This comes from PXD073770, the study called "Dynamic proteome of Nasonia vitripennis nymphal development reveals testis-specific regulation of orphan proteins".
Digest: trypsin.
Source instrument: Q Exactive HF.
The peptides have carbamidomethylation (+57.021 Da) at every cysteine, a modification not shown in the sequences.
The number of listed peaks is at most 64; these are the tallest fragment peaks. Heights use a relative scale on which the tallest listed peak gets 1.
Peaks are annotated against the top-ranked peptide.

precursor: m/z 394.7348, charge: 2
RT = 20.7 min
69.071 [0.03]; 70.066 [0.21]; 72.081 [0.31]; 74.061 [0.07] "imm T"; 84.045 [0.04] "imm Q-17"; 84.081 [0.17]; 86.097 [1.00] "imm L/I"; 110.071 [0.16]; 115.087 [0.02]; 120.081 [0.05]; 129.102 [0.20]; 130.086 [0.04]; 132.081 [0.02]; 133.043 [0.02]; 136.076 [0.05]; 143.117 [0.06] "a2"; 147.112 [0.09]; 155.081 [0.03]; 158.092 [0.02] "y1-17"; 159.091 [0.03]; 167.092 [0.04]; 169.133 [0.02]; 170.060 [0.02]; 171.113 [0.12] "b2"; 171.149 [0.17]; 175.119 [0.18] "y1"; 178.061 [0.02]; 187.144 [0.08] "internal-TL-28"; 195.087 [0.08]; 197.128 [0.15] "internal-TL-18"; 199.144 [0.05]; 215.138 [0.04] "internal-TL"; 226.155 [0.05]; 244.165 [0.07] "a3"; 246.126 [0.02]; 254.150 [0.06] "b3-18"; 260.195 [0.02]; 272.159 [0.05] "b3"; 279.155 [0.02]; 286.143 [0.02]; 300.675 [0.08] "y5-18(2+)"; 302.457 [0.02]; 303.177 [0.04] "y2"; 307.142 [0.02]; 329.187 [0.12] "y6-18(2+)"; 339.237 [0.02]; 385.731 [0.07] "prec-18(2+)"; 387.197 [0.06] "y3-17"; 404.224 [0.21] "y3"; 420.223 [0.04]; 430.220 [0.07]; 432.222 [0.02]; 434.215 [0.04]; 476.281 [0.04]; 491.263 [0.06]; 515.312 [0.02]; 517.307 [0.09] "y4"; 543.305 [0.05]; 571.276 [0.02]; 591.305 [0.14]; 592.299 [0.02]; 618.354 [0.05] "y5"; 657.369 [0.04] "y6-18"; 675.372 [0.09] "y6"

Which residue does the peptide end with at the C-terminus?
It is arginine (R).

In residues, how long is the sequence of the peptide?
Residue count: 7.

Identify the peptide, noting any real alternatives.
  LGTLTQR | 0.99

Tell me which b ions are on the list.
b2 and b3.

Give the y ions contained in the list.
y1, y2, y3, y4, y5 and y6.